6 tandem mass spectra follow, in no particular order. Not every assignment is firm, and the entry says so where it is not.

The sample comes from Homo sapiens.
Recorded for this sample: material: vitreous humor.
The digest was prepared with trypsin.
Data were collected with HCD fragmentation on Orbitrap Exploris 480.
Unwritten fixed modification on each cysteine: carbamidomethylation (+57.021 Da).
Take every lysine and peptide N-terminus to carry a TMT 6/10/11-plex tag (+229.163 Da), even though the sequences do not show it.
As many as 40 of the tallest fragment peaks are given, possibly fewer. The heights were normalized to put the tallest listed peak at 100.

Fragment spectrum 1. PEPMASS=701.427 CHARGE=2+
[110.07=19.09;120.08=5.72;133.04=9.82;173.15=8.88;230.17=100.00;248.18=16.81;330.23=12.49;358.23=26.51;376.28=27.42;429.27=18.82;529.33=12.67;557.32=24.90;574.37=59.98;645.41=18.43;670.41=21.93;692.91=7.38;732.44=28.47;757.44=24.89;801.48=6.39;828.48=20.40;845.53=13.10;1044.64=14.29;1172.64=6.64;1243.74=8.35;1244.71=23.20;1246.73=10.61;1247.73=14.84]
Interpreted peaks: 376.28 [y1 +K] | 574.37 [y3 +PT] | 645.41 [y4 +A] | 732.44 [y5 +S] | 845.53 [y6 +L] | 1044.64 [y8 +AQ] | 358.23 [b1 +Q] | 429.27 [b2 +A] | 557.32 [b3 +Q] | 670.41 [b4 +L] | 757.44 [b5 +S] | 828.48 [b6 +A] | 330.23 [a1] | 529.33 [a3] | 692.91 [parent-17(2+)] | 230.17 [cleaved tag]
Plausible peptides:
  QAQLSAPTK - firm, 99%
Formula: C56[13C]8H110N14[15N]2O18
Share of listed intensity explained: 77%
From protein: Collagen alpha-1(XI) chain (COL11A1, P12107)

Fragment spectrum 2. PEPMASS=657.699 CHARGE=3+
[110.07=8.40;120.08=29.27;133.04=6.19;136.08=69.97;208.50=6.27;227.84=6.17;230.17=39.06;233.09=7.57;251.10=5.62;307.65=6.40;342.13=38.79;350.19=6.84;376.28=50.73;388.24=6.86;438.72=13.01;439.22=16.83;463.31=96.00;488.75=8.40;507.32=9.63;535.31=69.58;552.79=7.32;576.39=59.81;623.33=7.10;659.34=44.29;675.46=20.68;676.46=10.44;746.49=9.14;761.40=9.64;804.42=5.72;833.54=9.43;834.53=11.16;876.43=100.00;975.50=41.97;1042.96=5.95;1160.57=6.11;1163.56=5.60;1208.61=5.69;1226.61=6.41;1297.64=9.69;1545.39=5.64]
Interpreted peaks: 376.28 [y1 +K] | 463.31 [y2 +S] | 576.39 [y3 +L] | 675.46 [y4 +V] | 746.49 [y5 +A] | 833.54 [y6 +S] | 388.24 [b2 +TG] | 535.31 [b3 +F] | 761.40 [b5 +PE] | 876.43 [b6 +D] | 975.50 [b7 +V] | 507.32 [a3] | 233.09 [internal YS-18] | 251.10 [internal YS] | 342.13 [internal PED] | 120.08 [Imm-F] | 136.08 [Imm-Y] | 230.17 [cleaved tag]
Plausible peptides:
  TGFPEDVYSAVLSK - firm, 99%
Formula: C85[13C]8H145N17[15N]2O27
Share of listed intensity explained: 76%
From protein: Cadherin-2 (CDH2, P19022)

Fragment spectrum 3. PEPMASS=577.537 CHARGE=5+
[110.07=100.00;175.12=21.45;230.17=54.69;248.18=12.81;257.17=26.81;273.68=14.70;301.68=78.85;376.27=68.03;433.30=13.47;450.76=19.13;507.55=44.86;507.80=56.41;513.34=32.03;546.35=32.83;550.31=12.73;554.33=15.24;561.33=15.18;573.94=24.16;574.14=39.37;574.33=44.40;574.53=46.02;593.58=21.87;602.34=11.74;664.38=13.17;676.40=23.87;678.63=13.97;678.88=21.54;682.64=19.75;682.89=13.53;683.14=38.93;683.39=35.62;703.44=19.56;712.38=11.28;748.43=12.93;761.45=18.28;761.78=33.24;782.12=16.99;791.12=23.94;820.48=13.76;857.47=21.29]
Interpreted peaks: 376.27 [y1 +K] | 513.34 [y2 +H] | 257.17 [y2(2+)] | 857.47 [y5 +SQE] | 761.45 [y16(3+)] | 602.34 [b3 +RTD] | 301.68 [b3(2+)] | 676.40 [b14(3+)] | 791.12 [b17(3+) +SQE] | 573.94 [parent-18(5+)] | 574.14 [parent-17(5+)] | 110.07 [Imm-H] | 230.17 [cleaved tag] | 574.33 [parent-17(5+) 13C] | 761.78 [y16(3+) 13C]
Plausible peptides:
  RTDSLSSLRPIKVDSQEHK - tentative, 40%

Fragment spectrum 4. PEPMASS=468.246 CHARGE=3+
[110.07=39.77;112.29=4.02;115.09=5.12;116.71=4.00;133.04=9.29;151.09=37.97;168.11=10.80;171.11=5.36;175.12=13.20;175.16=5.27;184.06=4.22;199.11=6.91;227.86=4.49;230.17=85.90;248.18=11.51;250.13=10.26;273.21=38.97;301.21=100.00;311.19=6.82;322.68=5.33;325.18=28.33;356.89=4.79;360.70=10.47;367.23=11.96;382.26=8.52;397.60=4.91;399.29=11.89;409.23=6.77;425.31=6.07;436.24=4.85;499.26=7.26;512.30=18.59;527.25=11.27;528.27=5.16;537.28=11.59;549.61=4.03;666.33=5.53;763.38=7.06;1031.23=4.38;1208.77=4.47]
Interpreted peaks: 175.12 [y1 +R] | 409.23 [y3 +PH] | 537.28 [y5 +GA] | 666.33 [y6 +E] | 763.38 [y7 +P] | 367.23 [b1 +H] | 527.25 [b2 +C] | 499.26 [a2] | 110.07 [Imm-H] | 133.04 [Imm-C(cam)] | 230.17 [cleaved tag]
Plausible peptides:
  HCLPEGAPHR - good, 95%
Formula: C57[13C]4H96N19[15N]O16S
Share of listed intensity explained: 36%
From protein: Nidogen-2 (NID2, Q14112)

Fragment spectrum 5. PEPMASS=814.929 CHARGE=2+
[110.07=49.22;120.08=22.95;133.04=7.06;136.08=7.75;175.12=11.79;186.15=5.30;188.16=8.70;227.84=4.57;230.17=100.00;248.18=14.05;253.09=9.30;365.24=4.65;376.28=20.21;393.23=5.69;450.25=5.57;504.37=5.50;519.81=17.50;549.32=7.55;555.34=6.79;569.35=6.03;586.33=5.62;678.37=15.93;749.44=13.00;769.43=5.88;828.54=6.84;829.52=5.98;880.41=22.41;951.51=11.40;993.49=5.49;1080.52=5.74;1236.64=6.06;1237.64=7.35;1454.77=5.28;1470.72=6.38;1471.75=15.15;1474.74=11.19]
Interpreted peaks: 175.12 [y1 +R] | 951.51 [y8] | 1080.52 [y9 +E] | 1236.64 [y11 +GV] | 393.23 [b1 +Y] | 450.25 [b2 +G] | 549.32 [b3 +V] | 678.37 [b4 +E] | 1454.77 [b11] | 365.24 [a1] | 120.08 [Imm-F] | 136.08 [Imm-Y] | 230.17 [cleaved tag] | 1237.64 [y11 13C]
Plausible peptides:
  YGVEAFSDSLRR - speculative, 30%

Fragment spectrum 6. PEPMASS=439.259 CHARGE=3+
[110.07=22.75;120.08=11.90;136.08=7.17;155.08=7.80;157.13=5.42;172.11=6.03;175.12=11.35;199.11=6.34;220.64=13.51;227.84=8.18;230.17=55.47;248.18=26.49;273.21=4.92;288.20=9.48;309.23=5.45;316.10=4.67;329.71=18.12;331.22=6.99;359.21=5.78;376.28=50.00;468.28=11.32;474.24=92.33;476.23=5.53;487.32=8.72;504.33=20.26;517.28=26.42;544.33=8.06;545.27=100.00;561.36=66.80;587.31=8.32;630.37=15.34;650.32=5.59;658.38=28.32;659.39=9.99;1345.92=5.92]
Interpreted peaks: 376.28 [y1 +K] | 504.33 [y2 +Q] | 561.36 [y3 +G] | 329.71 [y4(2+) +P] | 359.21 [b1 +E] | 474.24 [b2 +D] | 545.27 [b3 +A] | 544.33 [y3-17] | 331.22 [a1] | 517.28 [a3] | 155.08 [internal PG] | 230.17 [cleaved tag]
Plausible peptides:
  EDALPGQK - firm, 98%
Formula: C52[13C]8H100N12[15N]2O18
Share of listed intensity explained: 65%
From protein: Basigin (BSG, P35613)